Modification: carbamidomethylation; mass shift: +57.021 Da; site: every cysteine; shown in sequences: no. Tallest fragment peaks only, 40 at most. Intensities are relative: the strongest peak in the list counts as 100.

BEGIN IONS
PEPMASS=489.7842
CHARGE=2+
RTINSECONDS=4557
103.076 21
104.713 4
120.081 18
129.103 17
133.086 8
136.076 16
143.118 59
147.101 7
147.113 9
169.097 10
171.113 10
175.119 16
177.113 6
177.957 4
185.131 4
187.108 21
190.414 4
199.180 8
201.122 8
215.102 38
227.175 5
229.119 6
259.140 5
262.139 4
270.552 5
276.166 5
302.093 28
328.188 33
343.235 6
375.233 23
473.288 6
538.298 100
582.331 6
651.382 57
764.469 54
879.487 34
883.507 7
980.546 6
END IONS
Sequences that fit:
1. VDLLYVTR - 0.99
Monoisotopic mass: 977.5546 Da
Mass error: -0.7 ppm
Matched intensity: 63%
Bonds covered: 7 of 7
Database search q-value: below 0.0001
Source protein: Dihydrofolate reductase (BSQ49_06330, A0A3S6QQ76)
Position in protein: 114-121
Organism: Liquorilactobacillus hordei
Order not fixed by the main ion series: none
Fragment annotation:
136.076	immonium Y
175.119	y1
187.108	a2
199.180	internal-LL-CO
201.122	internal-VT
215.102	b2
227.175	internal-LL
229.119	internal-DL
259.140	y2-NH3
276.166	y2
328.188	b3
375.233	y3
538.298	y4
651.382	y5
764.469	y6
879.487	y7

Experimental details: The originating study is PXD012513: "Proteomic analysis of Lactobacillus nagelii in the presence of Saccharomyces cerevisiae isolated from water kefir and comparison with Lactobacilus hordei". For digestion, trypsin was used. Instrument = Q Exactive HF; fragmentation = HCD.